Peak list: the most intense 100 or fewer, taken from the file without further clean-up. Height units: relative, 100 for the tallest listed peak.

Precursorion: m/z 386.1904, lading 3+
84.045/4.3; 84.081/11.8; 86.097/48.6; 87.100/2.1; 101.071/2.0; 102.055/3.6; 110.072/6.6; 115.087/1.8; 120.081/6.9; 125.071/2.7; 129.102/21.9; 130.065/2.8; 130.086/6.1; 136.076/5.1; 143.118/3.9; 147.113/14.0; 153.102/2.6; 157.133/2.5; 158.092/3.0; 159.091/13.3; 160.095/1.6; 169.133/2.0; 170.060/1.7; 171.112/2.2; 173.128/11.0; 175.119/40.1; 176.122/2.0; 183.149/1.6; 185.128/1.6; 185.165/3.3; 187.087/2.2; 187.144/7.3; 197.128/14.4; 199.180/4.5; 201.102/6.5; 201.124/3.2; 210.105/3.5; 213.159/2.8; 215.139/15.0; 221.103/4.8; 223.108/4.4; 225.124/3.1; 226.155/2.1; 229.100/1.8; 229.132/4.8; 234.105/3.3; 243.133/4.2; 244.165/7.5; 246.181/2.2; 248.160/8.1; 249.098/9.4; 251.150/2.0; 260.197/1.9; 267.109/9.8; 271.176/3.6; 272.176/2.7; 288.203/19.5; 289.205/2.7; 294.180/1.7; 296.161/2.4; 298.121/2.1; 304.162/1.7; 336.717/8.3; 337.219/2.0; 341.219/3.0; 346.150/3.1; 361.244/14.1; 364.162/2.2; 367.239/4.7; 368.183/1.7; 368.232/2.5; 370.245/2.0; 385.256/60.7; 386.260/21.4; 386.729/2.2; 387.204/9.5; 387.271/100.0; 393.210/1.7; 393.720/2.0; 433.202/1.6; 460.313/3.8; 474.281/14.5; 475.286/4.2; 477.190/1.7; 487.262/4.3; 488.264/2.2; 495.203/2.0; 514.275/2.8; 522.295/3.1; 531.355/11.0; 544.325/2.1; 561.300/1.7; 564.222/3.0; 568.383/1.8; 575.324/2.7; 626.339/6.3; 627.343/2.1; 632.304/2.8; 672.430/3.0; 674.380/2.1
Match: EHPMSTWIR
Confidence: 99%
Alternatives: none in contention
PTMs: none
Monoisotopic mass: 1155.5495 Da
Precursor mass error: -0.1 ppm
Intensity explained: 29%
Cleavages seen: 7 of 8
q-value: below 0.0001
Observed mass: 1155.549 Da
Ion assignments: 175.119 is y1, 288.203 is y2, 474.281 is y3, 575.324 is y4, 267.109 is b2, 364.162 is b3, 495.203 is b4, 158.092 is y1-NH3, 271.176 is y2-NH3, 229.132 is y3-NH3 2+, 249.098 is b2-H2O, 346.150 is b3-H2O, 477.190 is b4-H2O, 564.222 is b5-H2O, 102.055 is a1, 84.045 is imm E-H2O, 86.097 is imm L/I, 110.072 is imm H, 159.091 is imm W, 87.100 is imm L/I isotope, 160.095 is imm W isotope, 176.122 is y1 isotope, 289.205 is y2 isotope, 475.286 is y3 isotope

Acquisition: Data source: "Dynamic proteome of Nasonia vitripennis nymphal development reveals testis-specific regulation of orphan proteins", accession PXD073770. Origin (species): Nasonia vitripennis. The protein sample was treated with trypsin for digestion. Instrument for these spectra: Q Exactive HF.